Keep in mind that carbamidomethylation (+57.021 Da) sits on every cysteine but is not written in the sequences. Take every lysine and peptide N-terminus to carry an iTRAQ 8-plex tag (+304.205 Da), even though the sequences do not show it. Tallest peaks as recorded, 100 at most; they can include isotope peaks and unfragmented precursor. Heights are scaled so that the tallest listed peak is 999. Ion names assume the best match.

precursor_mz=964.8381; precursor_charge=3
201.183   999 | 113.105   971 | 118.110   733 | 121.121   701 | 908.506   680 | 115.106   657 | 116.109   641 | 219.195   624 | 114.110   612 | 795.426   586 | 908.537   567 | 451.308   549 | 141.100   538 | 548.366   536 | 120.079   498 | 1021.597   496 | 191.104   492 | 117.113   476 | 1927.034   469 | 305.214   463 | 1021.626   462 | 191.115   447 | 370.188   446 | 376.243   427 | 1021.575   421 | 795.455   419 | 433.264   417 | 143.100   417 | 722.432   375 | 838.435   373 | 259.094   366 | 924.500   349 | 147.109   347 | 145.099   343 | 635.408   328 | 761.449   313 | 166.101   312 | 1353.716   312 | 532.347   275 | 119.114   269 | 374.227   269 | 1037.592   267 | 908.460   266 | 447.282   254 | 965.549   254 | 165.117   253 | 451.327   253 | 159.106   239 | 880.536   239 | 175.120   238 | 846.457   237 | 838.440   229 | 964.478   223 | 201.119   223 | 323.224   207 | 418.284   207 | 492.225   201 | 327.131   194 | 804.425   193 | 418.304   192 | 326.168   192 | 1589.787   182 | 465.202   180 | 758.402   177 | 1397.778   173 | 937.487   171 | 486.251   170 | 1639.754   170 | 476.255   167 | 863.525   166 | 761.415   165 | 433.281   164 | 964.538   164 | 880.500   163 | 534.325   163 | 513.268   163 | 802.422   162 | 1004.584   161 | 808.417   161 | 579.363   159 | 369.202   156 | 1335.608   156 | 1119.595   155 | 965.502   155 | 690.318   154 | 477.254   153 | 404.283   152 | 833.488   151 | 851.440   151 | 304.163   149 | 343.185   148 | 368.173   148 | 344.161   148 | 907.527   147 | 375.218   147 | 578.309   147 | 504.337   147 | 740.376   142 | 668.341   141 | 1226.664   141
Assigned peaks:
113.105 reporter
114.110 reporter
115.106 reporter
116.109 reporter
117.113 reporter
118.110 reporter
119.114 reporter
121.121 reporter
305.214 tag ion
433.264 b1
451.327 y1
504.337 a2
532.347 b2
635.408 y3
722.432 y4
761.449 b4
833.488 y5-NH3
924.500 b5
1037.592 b6
1353.716 b9
Proposed sequence: QVTQYISNDPWGWYQSPSK, strong
Monoisotopic mass: 2891.4704 Da
Intensity explained: 28%
Bond coverage: 9 of 18
Observed mass: 2891.492 Da
Residues the ladder does not order: T3-Q4, S7-D9, P10-Q15, P17-S18

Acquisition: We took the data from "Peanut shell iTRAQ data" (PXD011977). The sample was sourced from Arachis hypogaea. Sample details: run type: fraction series; material: shell; extract: high-pH reversed-phase peptide fraction; itraq channels: mixed treatment conditions. Protease for the digest: trypsin. Data acquired on TripleTOF 5600.